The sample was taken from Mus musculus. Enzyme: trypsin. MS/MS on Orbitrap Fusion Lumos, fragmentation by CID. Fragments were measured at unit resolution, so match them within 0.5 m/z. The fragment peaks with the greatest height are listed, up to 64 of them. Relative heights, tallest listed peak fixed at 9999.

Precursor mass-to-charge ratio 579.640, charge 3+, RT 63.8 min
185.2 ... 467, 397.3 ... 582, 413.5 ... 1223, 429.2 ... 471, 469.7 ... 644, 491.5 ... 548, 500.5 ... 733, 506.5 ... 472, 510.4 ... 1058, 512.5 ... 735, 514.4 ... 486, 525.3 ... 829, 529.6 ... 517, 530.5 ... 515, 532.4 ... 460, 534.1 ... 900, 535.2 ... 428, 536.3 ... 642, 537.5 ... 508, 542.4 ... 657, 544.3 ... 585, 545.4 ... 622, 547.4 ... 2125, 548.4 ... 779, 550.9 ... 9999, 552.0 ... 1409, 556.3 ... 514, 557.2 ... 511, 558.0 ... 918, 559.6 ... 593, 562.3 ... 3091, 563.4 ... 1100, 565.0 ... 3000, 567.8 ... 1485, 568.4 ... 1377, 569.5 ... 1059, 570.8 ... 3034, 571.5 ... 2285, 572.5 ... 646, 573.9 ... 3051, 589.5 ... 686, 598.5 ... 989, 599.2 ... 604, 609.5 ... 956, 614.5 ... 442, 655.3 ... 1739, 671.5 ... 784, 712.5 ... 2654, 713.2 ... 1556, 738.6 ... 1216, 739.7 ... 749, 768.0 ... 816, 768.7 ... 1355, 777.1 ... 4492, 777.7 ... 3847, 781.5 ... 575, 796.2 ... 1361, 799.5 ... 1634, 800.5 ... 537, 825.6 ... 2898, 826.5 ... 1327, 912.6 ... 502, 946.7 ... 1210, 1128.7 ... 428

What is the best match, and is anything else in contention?
SPEDLEQISEVLIHK
Assignment confidence: secure

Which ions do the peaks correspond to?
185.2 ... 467 b2, 397.3 ... 582 y3, 413.5 ... 1223 y7++, 429.2 ... 471 b4, 469.7 ... 644 ?, 491.5 ... 548 b9-H2O++, 500.5 ... 733 b9++, 506.5 ... 472 ?, 510.4 ... 1058 y4, 512.5 ... 735 ?, 514.4 ... 486 a5, 525.3 ... 829 ?, 529.6 ... 517 ?, 530.5 ... 515 ?, 532.4 ... 460 ?, 534.1 ... 900 y9++, 535.2 ... 428 ?, 536.3 ... 642 ?, 537.5 ... 508 ?, 542.4 ... 657 b5, 544.3 ... 585 ?, 545.4 ... 622 ?, 547.4 ... 2125 ?, 548.4 ... 779 ?, 550.9 ... 9999 y14+++, 552.0 ... 1409 ?, 556.3 ... 514 ?, 557.2 ... 511 ?, 558.0 ... 918 ?, 559.6 ... 593 ?, 562.3 ... 3091 ?, 563.4 ... 1100 ?, 565.0 ... 3000 b10++, 567.8 ... 1485 ?, 568.4 ... 1377 ?, 569.5 ... 1059 ?, 570.8 ... 3034 ?, 571.5 ... 2285 ?, 572.5 ... 646 ?, 573.9 ... 3051 parent-H2O+++, 589.5 ... 686 ?, 598.5 ... 989 y10++, 599.2 ... 604 ?, 609.5 ... 956 y5, 614.5 ... 442 b11++, 655.3 ... 1739 y11++, 671.5 ... 784 b6, 712.5 ... 2654 y12++, 713.2 ... 1556 ?, 738.6 ... 1216 y6, 739.7 ... 749 y6 M+1, 768.0 ... 816 ?, 768.7 ... 1355 ?, 777.1 ... 4492 y13++, 777.7 ... 3847 ?, 781.5 ... 575 b7-H2O, 796.2 ... 1361 b14++, 799.5 ... 1634 b7, 800.5 ... 537 b7 M+1, 825.6 ... 2898 y7 or y14++, 826.5 ... 1327 ?, 912.6 ... 502 b8, 946.7 ... 1210 ?, 1128.7 ... 428 b10

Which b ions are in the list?
b2, b4, b5, b6, b7, b8, b9, b10, b11 and b14.

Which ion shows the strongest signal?
The peak at m/z 550.9 comes from y14+++, that is, the last 14 residues (PEDLEQISEVLIHK), charge 3+.

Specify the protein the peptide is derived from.
VPS10 domain-containing receptor SorCS1 (Sorcs1, Q9JLC4), residues 1048 to 1062.